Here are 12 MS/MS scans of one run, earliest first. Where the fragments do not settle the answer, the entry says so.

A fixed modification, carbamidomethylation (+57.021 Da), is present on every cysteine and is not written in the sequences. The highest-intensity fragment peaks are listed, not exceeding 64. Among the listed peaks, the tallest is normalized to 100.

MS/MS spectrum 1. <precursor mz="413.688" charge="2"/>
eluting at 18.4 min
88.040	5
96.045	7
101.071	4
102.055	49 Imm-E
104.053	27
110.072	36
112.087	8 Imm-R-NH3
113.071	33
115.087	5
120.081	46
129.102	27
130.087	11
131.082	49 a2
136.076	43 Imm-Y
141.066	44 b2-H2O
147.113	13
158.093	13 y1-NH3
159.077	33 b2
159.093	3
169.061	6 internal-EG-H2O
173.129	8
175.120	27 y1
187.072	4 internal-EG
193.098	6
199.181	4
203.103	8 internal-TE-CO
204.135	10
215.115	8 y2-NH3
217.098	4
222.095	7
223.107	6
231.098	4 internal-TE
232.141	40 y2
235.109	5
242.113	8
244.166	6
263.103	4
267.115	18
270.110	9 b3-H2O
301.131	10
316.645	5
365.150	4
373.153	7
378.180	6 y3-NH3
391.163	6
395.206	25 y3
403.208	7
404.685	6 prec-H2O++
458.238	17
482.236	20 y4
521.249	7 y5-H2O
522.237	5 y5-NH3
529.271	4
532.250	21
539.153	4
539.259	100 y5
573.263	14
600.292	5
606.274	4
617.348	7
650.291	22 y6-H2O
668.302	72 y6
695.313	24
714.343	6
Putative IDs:
- GTEGSYGR: 98%
Elemental formula: C33H51N11O14
Bonds covered: 6 of 7
Order not fixed by the main ion series: G1-T2

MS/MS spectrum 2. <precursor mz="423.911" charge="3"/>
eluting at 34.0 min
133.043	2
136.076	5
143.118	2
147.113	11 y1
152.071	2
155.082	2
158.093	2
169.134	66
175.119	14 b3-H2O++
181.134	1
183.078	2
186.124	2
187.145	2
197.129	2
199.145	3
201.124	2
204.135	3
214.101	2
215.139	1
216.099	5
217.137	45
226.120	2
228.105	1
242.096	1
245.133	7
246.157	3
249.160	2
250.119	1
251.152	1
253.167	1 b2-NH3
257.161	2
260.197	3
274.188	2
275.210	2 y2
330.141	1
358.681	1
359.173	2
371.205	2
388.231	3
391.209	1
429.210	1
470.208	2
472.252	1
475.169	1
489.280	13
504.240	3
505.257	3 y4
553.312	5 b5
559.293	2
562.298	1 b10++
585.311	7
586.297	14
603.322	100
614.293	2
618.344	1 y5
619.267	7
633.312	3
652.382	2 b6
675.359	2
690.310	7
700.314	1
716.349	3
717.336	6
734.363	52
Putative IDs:
- LRPGEVIDDKK: 45%

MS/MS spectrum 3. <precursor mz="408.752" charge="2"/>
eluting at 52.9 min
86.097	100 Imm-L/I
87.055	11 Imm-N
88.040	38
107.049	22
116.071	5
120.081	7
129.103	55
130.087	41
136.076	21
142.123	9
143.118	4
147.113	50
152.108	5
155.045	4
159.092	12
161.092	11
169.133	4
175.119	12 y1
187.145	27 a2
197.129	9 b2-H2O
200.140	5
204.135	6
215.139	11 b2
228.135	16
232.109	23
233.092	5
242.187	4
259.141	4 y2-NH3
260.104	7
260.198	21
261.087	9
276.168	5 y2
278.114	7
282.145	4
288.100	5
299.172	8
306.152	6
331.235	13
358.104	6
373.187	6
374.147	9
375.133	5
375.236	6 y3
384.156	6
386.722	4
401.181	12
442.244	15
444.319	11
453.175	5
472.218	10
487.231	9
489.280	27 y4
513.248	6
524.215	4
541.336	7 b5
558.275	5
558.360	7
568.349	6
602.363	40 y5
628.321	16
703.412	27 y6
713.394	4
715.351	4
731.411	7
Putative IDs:
- LTLNVTR: 95%
Elemental formula: C35H65N11O11
Bonds covered: 6 of 6
Order not fixed by the main ion series: none

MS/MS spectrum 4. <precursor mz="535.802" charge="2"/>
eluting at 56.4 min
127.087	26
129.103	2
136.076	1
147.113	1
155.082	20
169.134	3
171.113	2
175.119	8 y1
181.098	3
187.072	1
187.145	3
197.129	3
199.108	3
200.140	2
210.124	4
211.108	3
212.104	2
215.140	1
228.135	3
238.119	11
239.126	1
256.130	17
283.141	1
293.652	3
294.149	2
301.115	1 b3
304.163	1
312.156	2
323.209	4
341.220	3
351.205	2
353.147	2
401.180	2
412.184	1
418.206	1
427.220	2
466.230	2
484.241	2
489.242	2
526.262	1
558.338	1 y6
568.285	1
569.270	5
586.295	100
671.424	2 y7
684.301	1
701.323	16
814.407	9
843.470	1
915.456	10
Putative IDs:
- GDQVIAAVAAR: 55%
- LGNLIAAENR: 10%
Different peptides fit this precursor.

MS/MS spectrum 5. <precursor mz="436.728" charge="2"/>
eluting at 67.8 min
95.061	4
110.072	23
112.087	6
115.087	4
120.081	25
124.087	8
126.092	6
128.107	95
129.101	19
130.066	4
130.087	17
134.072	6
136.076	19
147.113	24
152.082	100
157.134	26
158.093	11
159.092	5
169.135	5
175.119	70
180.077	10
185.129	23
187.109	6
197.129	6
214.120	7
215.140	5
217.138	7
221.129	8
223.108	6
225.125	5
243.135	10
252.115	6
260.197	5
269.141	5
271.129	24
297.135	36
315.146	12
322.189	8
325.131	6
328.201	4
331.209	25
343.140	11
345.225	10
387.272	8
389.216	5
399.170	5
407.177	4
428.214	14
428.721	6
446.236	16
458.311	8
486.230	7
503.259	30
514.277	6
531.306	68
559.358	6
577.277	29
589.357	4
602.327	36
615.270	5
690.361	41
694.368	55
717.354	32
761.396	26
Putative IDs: unassigned

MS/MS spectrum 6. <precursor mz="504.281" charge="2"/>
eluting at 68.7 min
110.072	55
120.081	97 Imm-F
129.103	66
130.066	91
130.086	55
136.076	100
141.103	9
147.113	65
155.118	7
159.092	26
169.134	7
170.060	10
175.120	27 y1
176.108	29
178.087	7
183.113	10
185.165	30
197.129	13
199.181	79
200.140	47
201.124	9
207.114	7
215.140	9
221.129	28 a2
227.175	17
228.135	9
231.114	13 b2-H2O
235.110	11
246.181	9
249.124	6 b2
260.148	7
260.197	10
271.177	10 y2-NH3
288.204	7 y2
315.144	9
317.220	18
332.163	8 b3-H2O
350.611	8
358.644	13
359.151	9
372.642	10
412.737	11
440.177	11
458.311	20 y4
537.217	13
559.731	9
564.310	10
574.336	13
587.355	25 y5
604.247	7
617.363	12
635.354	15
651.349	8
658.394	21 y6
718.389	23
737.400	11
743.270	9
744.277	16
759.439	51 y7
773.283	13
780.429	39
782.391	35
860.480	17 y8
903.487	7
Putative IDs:
- FTTAEGLLR: 99%
Elemental formula: C45H74N12O14
Bonds covered: 7 of 8
Order not fixed by the main ion series: G6-L7

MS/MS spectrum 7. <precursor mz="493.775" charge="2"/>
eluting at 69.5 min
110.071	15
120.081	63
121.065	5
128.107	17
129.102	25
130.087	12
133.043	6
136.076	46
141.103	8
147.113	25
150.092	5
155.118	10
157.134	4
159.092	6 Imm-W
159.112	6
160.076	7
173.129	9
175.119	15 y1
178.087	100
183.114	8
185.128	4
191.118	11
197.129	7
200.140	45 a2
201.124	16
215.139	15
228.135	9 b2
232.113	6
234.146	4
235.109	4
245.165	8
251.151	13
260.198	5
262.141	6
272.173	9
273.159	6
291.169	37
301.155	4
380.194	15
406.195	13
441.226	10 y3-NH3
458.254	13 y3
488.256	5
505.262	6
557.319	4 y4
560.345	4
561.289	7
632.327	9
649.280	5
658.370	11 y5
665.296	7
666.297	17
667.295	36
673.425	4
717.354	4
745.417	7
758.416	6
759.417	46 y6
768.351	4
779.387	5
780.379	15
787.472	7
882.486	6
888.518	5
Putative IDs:
- NITTVPWR: 85%
Elemental formula: C45H71N13O12
Bonds covered: 5 of 7
Order not fixed by the main ion series: N1-I2, P6-W7

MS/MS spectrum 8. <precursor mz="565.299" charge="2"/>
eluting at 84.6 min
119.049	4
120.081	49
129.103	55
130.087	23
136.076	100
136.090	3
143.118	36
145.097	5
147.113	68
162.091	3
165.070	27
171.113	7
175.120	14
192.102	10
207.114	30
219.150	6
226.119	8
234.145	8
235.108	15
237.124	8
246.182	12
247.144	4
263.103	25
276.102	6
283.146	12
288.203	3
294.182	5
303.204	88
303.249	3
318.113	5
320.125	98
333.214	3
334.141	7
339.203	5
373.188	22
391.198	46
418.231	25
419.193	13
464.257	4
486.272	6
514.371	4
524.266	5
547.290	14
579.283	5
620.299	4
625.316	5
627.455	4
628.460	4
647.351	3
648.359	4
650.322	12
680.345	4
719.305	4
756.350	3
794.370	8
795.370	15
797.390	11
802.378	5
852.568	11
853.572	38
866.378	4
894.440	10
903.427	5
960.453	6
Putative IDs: no reliable match

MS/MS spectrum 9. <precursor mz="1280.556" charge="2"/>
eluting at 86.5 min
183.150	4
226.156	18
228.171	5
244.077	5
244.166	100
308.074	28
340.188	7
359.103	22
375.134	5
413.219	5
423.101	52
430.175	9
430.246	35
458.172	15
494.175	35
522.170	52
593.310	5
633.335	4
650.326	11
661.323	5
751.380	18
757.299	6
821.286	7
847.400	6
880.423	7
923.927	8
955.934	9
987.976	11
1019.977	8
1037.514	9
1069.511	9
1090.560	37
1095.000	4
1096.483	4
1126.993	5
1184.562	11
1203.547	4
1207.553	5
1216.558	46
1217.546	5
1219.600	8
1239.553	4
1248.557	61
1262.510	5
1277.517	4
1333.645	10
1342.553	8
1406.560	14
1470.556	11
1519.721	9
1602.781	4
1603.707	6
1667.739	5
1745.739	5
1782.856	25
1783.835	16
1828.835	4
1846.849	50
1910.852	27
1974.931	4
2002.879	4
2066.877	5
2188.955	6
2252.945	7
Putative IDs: not identified

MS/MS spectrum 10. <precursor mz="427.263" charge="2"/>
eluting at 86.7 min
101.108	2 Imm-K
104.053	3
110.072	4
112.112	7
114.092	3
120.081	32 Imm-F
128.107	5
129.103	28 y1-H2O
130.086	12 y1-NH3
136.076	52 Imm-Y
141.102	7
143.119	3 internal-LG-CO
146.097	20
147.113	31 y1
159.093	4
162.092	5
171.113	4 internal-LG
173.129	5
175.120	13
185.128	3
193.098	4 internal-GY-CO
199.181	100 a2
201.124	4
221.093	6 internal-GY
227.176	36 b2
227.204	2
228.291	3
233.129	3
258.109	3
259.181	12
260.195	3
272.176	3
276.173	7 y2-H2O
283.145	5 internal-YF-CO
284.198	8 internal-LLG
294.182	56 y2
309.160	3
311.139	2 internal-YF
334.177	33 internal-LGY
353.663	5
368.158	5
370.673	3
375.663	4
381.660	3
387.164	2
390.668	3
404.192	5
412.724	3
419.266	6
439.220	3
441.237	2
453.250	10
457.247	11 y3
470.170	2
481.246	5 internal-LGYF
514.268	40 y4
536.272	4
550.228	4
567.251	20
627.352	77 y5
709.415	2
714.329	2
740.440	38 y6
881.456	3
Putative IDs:
- ILLGYFK: 98%
Elemental formula: C44H68N8O9
Bonds covered: 6 of 6
Order not fixed by the main ion series: none

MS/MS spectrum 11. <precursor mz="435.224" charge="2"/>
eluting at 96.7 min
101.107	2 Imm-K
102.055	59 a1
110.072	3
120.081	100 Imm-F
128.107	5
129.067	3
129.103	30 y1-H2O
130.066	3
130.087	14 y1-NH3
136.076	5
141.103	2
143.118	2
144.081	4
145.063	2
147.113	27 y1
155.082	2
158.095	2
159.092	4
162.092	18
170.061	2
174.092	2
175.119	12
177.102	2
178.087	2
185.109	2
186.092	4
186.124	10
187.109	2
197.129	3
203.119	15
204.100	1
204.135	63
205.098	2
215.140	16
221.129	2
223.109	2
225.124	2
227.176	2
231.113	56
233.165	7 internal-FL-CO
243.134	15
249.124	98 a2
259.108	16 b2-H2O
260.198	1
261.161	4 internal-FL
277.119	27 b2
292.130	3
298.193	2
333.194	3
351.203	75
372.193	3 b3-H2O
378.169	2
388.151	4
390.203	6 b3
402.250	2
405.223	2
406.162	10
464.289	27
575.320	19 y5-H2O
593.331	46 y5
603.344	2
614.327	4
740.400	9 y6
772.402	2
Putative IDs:
- EFLGEFK: 45%
- EFLEGFK: 5%
Two adjacent residues could be the other way round.

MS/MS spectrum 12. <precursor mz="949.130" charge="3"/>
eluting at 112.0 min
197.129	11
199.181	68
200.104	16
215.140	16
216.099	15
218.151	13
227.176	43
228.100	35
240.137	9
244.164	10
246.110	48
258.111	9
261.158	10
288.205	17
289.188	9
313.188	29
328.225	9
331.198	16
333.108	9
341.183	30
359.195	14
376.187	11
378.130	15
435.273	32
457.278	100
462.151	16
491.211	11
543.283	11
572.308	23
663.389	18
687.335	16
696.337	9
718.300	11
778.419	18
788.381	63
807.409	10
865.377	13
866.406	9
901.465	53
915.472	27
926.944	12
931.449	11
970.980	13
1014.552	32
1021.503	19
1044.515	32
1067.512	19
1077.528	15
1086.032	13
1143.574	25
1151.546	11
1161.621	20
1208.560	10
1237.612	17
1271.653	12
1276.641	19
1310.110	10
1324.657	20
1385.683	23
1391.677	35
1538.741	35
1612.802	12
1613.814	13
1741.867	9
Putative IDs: unidentified
Seems to contain ions of: SGTIFDDFLITDDPAAAK [z=2] - 218.151 y2; 246.110 b3; 289.188 y3; 359.195 b4; 457.278 y5; 572.308 y6; 687.335 y7; 788.381 y8; 901.465 y9; 1014.552 y10; 1161.621 y11; 1276.641 y12; 1391.677 y13; 1538.741 y14

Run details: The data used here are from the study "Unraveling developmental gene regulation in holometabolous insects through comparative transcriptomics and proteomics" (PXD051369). Sample from Bombyx mori. Experimental condition: material: whole animal; time: pupa, day 3 post-pupation; stage: pupa. Enzymatic digestion was performed using trypsin. The mass spectrometer used was Orbitrap Exploris 480, with HCD as the fragmentation method.